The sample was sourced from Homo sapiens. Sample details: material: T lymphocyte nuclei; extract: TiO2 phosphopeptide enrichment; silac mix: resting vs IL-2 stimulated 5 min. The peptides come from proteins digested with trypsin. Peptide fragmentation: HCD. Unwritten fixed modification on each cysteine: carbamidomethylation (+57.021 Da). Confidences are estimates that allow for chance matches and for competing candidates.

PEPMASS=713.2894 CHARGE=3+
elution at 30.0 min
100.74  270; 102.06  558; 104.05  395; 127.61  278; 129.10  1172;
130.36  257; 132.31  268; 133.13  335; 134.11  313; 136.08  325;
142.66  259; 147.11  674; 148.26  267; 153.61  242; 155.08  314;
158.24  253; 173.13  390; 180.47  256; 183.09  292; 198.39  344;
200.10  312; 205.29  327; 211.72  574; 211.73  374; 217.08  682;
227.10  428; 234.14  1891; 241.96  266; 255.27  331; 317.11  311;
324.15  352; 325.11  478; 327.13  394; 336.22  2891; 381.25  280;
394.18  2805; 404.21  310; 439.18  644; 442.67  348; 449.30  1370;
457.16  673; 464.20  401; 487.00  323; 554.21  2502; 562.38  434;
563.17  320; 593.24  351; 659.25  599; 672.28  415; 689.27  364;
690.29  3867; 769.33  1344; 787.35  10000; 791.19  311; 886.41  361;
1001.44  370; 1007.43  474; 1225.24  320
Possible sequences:
1) GSSEQAESDNMDVPPEDDSK with an M+1 precursor - 0.90
Mods: none; Calculated mass: 2135.8437 Da; Backbone bonds with an ion: 9 of 19; Organism: Homo sapiens; Precursor neutral mass: 2136.846 Da (M+1 peak)
Marked peaks:
| m/z | ion |
|---|---|
| 102.06 | Imm-E |
| 104.05 | Imm-M |
| 129.10 | y1-H2O |
| 147.11 | y1 |
| 200.10 | QA internal |
| 217.08 | SE internal |
| 227.10 | PE internal |
| 234.14 | y2 |
| 317.11 | SDN internal |
| 324.15 | PPE internal |
| 394.18 | y7 2+ |
| 439.18 | PPED internal |
| 457.16 | PEDD internal |
| 464.20 | y4 |
| 554.21 | PPEDD internal |
| 593.24 | y5 |
| 672.28 | y6-H2O |
| 689.27 | b7 |
| 690.29 | y6 |
| 769.33 | y7-H2O |
| 787.35 | y7 |
| 886.41 | y8 |
| 1001.44 | y9 |